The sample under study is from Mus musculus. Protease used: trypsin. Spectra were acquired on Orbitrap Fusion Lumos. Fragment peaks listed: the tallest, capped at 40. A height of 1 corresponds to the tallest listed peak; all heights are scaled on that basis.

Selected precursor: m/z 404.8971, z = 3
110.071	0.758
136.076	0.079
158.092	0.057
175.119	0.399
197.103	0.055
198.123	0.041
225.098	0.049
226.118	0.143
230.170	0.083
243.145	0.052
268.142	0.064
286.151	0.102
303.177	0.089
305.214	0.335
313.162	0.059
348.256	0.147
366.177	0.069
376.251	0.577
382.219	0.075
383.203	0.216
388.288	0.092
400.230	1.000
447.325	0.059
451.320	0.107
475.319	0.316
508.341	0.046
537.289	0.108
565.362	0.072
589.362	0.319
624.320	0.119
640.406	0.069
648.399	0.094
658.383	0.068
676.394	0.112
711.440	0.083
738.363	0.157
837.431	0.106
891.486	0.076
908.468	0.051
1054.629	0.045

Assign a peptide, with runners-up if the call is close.
[TMTpro]-AVNSHPQR
Conf.: 0.99

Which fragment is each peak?
y3	400.23
immonium H	110.07
b1	376.25
y1	175.12
intact tag	305.21
b3	589.36
b2	475.32
y3-NH3	383.20
y6	738.36
a1	348.26
internal PQ	226.12
y5	624.32
b4	676.39
y4	537.29
y7	837.43
y2-NH3	286.15
a4	648.40
y2	303.18
y3-H2O	382.22
b4-H2O	658.38
a2	447.33
y1-NH3	158.09
internal SH-CO	197.10
internal SH	225.10
internal PQ-CO	198.12